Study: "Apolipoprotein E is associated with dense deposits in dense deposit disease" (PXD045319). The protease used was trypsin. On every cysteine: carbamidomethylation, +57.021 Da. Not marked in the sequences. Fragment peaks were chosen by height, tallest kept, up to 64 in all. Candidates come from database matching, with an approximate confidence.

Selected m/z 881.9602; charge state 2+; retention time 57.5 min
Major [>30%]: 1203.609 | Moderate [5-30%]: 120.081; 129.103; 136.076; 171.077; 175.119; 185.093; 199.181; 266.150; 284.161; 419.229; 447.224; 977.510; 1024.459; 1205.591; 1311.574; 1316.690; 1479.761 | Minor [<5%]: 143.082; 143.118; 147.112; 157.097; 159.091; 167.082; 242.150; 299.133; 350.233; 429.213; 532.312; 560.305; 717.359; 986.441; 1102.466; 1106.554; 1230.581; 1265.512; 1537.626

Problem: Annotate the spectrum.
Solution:
  175.119 y1 +R
  717.359 y7
  977.510 y9 +FI
  1106.554 y10 +E
  1203.609 y11 +P
  1316.690 y12 +I
  1479.761 y13 +Y
  185.093 b2 +PS
  284.161 b3 +V
  447.224 b4 +Y
  560.305 b5 +I
  167.082 b2-H2O
  266.150 b3-H2O
  429.213 b4-H2O
  157.097 a2
  419.229 a4
  532.312 a5
  143.082 internal AA
  120.081 F immonium
  136.076 Y immonium

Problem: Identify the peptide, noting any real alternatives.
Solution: PSVYIPEFIAANQSAR
Estimated probability: 0.99
Other candidates: none

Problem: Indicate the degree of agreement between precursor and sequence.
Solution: Since the calculated m/z is 881.9598, the error works out to +0.5 ppm.

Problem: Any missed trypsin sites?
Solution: Zero missed sites.